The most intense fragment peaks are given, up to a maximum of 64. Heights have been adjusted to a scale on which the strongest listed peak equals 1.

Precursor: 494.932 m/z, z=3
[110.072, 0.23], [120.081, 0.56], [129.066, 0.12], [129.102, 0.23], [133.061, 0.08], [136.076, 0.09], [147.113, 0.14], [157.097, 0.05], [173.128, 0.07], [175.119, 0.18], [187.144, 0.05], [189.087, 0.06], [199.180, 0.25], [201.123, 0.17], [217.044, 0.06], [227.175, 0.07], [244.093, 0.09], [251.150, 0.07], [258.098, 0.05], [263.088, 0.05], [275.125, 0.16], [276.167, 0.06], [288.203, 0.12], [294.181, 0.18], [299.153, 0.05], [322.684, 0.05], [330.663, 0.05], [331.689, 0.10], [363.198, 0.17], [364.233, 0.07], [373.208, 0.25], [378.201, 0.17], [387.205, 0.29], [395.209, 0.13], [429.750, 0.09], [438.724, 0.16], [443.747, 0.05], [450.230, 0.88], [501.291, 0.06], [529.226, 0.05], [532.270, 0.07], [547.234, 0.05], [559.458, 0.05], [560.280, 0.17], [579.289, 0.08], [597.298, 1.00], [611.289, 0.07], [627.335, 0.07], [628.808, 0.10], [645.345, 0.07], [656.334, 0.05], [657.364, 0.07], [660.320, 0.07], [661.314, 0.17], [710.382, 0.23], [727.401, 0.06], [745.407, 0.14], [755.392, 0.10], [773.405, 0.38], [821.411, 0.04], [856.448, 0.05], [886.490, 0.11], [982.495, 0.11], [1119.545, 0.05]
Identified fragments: 175.119 y1+ +R, 276.167 y2+ +T, 363.198 y3+ +S, 450.230 y4+ +S, 597.298 y5+ +F, 299.153 y5++, 710.382 y6+ +I, 982.495 y9+ +GSQ, 1119.545 y10+ +H, 560.280 y10++, 628.808 y11++ +H, 227.175 b2+ +II, 364.233 b3+ +H, 501.291 b4+ +H, 251.150 b4++, 645.345 b6+ +GS, 773.405 b7+ +Q, 387.205 b7++, 886.490 b8+ +I, 443.747 b8++, 579.289 y5-H2O+, 821.411 y7-NH3+, 627.335 b6-H2O+, 755.392 b7-H2O+, 378.201 b7-H2O++, 199.180 a2+, 745.407 a7+, 189.087 internal ST, 275.125 internal HH, 110.072 H immonium, 120.081 F immonium
Peptide: IIHHGSQIFSSTR
Posterior probability: 0.99
Intensity explained: 66%
Cleavages seen: 10 of 12
Measured neutral mass: 1481.774 Da

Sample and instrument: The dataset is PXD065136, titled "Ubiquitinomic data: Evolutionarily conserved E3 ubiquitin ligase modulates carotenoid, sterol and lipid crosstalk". Organism of origin: Phaffia rhodozyma. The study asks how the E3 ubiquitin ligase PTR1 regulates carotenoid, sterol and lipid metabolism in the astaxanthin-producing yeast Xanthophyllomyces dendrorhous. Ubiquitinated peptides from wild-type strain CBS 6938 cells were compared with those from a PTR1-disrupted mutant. Sample details: strain: CBS 6938; material: cells; time: 12 h culture; extract: K-ε-GG ubiquitin remnant peptide enrichment. The protease here was trypsin. Mass spectrometer Q Exactive HF-X, fragmentation HCD.